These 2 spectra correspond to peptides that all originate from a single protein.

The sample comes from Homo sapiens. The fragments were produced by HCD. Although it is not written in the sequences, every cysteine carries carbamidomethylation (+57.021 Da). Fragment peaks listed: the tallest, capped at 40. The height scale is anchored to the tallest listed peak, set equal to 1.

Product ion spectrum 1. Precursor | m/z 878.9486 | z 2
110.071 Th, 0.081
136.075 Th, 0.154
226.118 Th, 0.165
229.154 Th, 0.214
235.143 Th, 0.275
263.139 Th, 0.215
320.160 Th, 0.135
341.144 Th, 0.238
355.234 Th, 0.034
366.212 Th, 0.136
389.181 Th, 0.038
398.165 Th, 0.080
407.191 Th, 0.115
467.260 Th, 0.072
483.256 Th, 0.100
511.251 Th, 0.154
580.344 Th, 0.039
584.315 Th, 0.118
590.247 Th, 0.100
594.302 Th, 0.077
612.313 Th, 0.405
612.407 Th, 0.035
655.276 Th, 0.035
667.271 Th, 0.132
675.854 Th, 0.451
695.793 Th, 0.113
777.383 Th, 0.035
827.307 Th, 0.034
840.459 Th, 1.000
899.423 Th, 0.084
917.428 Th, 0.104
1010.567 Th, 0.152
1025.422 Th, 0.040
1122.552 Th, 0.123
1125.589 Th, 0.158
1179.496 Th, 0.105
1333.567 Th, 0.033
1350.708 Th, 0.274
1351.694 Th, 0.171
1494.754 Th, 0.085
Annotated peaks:
ion	m/z
y2	229.154
y3	366.212
y4	467.260
y5	580.344
y7	840.459
y9	1010.567
y10	1125.589
y12	1350.708
y12^2+	675.854
y14	1494.754
b2	263.139
b3	320.160
b4	407.191
b9	917.428
b4-18	389.181
b9-18	899.423
a2	235.143
int(PQ)	226.118
int(PQD)	341.144
int(PQDG)	398.165
int(PQDGI)	511.251
int(PYLTH)	612.313
Imm-H	110.071
Imm-Y	136.075
Peptide: VYGSPQDGIPYLTHPL
Confidence in the match: 99%

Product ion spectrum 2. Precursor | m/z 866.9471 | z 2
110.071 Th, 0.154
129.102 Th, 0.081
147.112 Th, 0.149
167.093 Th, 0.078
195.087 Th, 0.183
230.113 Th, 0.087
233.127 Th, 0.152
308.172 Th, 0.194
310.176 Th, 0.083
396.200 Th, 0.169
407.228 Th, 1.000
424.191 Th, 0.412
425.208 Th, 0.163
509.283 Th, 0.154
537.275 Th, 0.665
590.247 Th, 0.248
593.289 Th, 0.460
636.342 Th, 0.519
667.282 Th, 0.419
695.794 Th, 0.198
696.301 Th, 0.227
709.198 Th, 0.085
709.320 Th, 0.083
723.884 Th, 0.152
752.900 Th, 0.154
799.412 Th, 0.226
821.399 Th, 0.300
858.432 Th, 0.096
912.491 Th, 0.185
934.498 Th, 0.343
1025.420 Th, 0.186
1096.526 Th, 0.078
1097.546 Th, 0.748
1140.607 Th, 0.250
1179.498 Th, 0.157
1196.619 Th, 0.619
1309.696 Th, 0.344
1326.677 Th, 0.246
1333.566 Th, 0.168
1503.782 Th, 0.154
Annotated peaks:
ion	m/z
y1	147.112
y2	310.176
y3	407.228
y5	593.289
y7	821.399
y8	934.498
y9	1097.546
y10	1196.619
y11	1309.696
y12^2+	723.884
y13	1503.782
b2	230.113
b4	424.191
b5	537.275
b6	636.342
b7	799.412
b8	912.491
b10	1140.607
b12	1326.677
y1-18	129.102
a4	396.200
a5	509.283
precursor-17^2+	858.432
int(GH-28)	167.093
int(GH)	195.087
int(GHL)	308.172
Imm-H	110.071
Peptide: TQGHLVYLLDGEPYK
Confidence in the match: 99%

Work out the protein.
Probable thioesterase PNKD (PNKD, Q8N490).

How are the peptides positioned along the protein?
VYGSPQDGIPYLTHPL (193-208), TQGHLVYLLDGEPYK (230-244).

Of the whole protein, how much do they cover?
The peptides cover 31 of the 385 residues, i.e. 8%.